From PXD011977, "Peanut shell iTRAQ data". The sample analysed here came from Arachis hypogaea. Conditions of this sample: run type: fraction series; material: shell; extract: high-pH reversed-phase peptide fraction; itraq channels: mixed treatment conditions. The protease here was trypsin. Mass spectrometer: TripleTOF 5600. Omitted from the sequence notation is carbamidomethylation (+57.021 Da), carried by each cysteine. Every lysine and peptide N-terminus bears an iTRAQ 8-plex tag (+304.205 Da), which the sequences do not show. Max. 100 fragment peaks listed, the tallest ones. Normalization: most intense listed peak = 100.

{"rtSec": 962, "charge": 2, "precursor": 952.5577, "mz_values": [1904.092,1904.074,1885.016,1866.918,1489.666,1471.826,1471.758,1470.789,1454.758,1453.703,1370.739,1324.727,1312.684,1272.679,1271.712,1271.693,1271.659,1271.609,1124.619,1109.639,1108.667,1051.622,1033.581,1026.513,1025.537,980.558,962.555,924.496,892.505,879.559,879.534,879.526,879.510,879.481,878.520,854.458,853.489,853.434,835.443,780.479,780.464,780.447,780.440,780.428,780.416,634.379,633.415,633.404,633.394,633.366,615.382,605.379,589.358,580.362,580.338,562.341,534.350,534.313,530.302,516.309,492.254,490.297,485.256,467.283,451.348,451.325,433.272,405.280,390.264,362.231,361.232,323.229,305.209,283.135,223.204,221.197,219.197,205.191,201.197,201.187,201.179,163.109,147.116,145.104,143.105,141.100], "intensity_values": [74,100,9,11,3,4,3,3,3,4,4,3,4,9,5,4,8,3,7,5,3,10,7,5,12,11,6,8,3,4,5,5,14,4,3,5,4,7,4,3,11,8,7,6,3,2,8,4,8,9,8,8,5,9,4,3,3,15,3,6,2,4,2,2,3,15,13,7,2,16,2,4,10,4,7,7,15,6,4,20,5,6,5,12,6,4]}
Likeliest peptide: GATVFVTAGSEEK
How sure: 99%
Close rivals: nothing close
Explained intensity: 42%
Bond coverage: 10 of 12
From protein: Enoyl reductase (ER) domain-containing protein (Ahy_A10g051034, A0A445BBA7)
Order not shown by the fragments: G9-E11
Ion assignments: 451.325 [y1+], 580.362 [y2+], 924.496 [y6+], 1025.537 [y7+], 1124.619 [y8+], 1271.693 [y9+], 1370.739 [y10+], 362.231 [b1+], 433.272 [b2+], 534.313 [b3+], 633.394 [b4+], 780.464 [b5+], 879.526 [b6+], 980.558 [b7+], 1051.622 [b8+], 1324.727 [b11+], 562.341 [y2-H2O+], 835.443 [y5-H2O+], 1454.758 [y11-NH3+], 516.309 [b3-H2O+], 615.382 [b4-H2O+], 962.555 [b7-H2O+], 1033.581 [b8-H2O+], 405.280 [a2+], 1904.074 [precursor+]